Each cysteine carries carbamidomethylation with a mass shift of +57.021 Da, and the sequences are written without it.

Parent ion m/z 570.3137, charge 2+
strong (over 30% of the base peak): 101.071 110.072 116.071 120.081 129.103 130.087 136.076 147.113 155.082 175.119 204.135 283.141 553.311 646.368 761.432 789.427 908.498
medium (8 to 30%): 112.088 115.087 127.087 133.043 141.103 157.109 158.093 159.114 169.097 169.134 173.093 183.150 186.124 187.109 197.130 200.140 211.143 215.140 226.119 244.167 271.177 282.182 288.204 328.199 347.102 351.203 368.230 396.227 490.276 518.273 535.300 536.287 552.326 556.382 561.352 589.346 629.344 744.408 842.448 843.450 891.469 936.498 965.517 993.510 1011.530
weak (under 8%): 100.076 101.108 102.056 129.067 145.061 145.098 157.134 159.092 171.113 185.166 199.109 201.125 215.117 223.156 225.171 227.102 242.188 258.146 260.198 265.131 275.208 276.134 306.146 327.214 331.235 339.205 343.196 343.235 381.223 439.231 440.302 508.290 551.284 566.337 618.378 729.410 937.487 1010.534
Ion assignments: 147.113 is y1 +K, 204.135 is y2 +G, 351.203 is y3 +F, 551.284 is y5 +GE[Methyl], 327.214 is b3 +RIG, 490.276 is b4 +Y, 589.346 is b5 +V, 646.368 is b6 +G, 789.427 is b7 +E[Methyl], 936.498 is b8 +F, 993.510 is b9 +G, 129.103 is y1-H2O, 130.087 is y1-NH3, 186.124 is y2-H2O, 187.109 is y2-NH3, 965.517 is y9-H2O, 629.344 is b6-NH3, 561.352 is a5, 761.432 is a7, 908.498 is a8, 101.108 is Imm-K, 112.088 is Imm-R-NH3, 120.081 is Imm-F, 136.076 is Imm-Y
Leading candidate: RIGYVGE[Methyl]FGK (prob. 0.90)
Mods: methylation on E7
Calculated mass: 1138.6135 Da
Precursor mass error: -0.6 ppm
Intensity explained: 44%
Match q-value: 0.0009
Protein: 4-amino-5-hydroxymethyl-2-methylpyrimidine phosphate synthase (nmt-1, A7UXC1)
Protein positions: 110-119
Species: Neurospora crassa
Neutral mass: 1138.613 Da
Stretches of unproven order: R1-G3

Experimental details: Sample from Neurospora crassa. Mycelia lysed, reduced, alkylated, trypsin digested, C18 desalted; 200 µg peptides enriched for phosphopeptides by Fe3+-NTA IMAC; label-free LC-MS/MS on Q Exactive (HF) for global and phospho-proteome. Conditions of this sample: strain: FGSC 2489; genotype: wild type; medium: Vogel's salts, pre-grown on 2% sucrose; treatment: D-galacturonic acid + L-rhamnose; dose: 1 mM each; time: 2 minute. Proteolytic enzyme: trypsin.